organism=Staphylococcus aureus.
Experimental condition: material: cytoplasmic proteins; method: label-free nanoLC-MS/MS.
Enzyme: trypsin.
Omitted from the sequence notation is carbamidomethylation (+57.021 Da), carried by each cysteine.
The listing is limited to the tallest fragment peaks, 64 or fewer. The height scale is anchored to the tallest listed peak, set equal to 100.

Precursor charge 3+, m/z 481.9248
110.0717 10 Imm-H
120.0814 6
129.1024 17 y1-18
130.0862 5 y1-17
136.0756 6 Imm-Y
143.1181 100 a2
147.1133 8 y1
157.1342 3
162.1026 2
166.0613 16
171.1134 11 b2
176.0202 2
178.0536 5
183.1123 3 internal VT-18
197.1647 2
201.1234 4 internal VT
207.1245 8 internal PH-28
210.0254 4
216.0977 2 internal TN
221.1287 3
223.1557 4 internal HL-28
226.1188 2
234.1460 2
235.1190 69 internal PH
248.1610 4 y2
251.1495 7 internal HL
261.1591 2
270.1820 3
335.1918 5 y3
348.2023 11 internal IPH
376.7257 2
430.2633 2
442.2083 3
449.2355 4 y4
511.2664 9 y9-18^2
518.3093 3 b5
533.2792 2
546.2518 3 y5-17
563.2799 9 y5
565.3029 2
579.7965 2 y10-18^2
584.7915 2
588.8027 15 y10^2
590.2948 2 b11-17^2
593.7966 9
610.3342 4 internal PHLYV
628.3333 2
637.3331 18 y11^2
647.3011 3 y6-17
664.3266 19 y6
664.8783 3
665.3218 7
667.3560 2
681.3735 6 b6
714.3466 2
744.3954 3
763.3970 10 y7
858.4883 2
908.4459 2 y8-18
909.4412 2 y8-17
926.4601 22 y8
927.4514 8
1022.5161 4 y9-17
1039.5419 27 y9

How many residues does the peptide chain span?
The peptide has 13 residues.

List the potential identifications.
GIPHLYVTNNSTK (confidence 0.99)

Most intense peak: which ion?
The signal at m/z 143.1181 corresponds to a2, namely the first 2 residues (GI), charge 1+, minus CO.

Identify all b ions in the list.
b2, b5 and b6.